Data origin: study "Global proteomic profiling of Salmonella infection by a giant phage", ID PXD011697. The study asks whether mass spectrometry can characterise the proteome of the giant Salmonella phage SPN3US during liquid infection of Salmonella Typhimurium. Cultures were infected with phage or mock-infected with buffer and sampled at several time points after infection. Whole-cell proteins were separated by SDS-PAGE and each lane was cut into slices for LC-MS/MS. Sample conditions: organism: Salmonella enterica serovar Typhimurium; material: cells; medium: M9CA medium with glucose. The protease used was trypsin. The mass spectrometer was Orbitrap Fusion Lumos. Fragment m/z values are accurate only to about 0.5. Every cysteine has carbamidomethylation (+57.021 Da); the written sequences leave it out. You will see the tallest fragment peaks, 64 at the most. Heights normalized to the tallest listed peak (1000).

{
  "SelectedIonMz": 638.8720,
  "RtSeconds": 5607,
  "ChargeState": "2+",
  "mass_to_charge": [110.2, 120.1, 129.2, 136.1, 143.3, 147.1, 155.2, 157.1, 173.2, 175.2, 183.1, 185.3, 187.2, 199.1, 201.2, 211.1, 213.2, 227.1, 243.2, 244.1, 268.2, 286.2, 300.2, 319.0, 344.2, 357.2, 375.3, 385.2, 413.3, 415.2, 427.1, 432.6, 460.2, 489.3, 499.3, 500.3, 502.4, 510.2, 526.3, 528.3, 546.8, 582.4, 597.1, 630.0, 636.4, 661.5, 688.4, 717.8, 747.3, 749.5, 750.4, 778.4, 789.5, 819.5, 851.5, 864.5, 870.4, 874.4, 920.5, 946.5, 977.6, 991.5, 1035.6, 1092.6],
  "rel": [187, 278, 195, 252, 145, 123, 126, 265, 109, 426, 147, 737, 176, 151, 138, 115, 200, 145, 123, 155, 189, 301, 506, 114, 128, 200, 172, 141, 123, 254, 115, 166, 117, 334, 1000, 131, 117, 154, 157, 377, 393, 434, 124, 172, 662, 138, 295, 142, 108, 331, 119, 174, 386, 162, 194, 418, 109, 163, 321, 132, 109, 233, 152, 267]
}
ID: IADLDIHPVKR
Confidence in the match: 0.99
Formula: C57H97N17O16
Intensity explained: 55%
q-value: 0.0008
Measured neutral mass: 1275.729 Da
Specificity: one end was not made by the enzyme
Order not shown by the fragments: P8-K10
Interpreted peaks: 499.3: y4, 185.3: b2, 636.4: y5, 300.2: b3, 582.4: y10 2+, 175.2: y1, 864.5: y7, 546.8: y9 2+, 528.3: b5, 489.3: y8 2+, 749.5: y6, 286.2: y2-NH3, 1092.6: y9, 157.1: a2 or y1-H2O, 110.2: imm. H, 778.4: b7, 375.3: y6 2+, 630.0: prec-H2O 2+, 510.2: b5-H2O, 385.2: a4 or y3-NH3, 500.3: y4 iso1, 413.3: b4, 750.4: y6 iso1, 319.0: y5 2+, 977.6: y8